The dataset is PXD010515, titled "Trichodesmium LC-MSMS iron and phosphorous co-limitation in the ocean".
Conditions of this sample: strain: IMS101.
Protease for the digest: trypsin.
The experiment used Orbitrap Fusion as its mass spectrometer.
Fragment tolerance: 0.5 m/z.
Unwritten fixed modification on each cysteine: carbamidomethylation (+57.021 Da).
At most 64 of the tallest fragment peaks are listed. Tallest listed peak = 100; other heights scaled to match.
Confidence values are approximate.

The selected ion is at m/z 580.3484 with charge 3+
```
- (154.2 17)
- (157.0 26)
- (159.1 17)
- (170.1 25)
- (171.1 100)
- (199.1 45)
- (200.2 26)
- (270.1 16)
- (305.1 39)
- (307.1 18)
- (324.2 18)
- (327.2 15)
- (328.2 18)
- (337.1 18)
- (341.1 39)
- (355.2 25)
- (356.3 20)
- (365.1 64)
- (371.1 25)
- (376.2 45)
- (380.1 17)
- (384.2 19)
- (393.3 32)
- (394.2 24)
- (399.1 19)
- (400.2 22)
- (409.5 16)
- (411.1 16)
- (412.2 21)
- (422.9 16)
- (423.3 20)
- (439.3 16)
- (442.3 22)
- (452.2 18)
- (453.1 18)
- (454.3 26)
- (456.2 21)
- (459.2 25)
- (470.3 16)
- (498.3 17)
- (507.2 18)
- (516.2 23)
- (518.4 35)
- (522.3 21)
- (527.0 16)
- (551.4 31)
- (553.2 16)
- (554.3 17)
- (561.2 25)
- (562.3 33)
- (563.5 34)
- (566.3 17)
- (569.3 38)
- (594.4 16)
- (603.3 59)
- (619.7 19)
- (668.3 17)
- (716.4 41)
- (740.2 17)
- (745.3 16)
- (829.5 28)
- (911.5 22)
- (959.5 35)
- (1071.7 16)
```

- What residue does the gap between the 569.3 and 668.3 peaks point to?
  Measured gap 99.0 versus residue mass 99.1: a match to valine (V).

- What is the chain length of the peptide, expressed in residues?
  The peptide is 17 residues long.

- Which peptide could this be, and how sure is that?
  VVAIADVIELINLATGK (98%)

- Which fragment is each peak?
  305.1 [y3]; 376.2 [y4]; 603.3 [y6]; 716.4 [y7]; 829.5 [y8]; 1071.7 [y10]; 199.1 [b2]; 270.1 [b3]; 454.3 [b5]; 569.3 [b6]; 668.3 [b7]; 171.1 [a2]

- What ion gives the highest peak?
  mz=171.1; ion=a2; description=the first 2 residues (VV), charge 1+, minus CO

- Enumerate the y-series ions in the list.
  y3, y4, y6, y7, y8 and y10.